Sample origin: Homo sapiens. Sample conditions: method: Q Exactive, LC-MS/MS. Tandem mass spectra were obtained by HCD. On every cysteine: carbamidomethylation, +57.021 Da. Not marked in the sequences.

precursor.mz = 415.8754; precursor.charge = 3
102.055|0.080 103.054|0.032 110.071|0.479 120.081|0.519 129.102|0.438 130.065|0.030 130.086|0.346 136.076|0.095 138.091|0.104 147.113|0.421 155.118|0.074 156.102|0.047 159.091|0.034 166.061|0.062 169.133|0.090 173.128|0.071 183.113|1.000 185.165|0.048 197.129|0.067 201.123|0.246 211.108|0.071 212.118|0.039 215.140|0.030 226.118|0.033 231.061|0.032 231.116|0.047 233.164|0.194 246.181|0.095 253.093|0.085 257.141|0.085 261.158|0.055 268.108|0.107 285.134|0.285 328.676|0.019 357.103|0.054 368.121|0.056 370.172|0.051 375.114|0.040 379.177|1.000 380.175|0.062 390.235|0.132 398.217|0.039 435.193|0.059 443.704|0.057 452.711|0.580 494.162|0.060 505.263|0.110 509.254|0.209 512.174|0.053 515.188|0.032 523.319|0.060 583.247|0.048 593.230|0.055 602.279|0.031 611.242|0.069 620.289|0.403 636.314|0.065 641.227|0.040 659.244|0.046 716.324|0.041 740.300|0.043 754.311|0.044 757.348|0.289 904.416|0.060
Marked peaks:
147.11	y1
246.18	y2
390.24	y4
505.26	y5
620.29	y6
757.35	y7
379.18	y7^2
904.42	y8
452.71	y8^2
509.25	y9^2
129.10	y1-18
130.09	y1-17
602.28	y6-18
370.17	y7-18^2
443.70	y8-18^2
211.11	b2-18
102.06	a1
201.12	a2
231.06	int DD
233.16	int LF-28
253.09	int HD
257.14	int FH-28
261.16	int LF
285.13	int FH
368.12	int HDD
375.11	int DDGS
398.22	int LFH
515.19	int FHDD
110.07	imm. H
120.08	imm. F
Sequences that fit:
1) EVLFHDDGSVK - 0.99
Modifications: none | Calculated mass: 1244.6037 Da | Cleavages seen: 8 of 10 | Precursor neutral mass: 1244.604 Da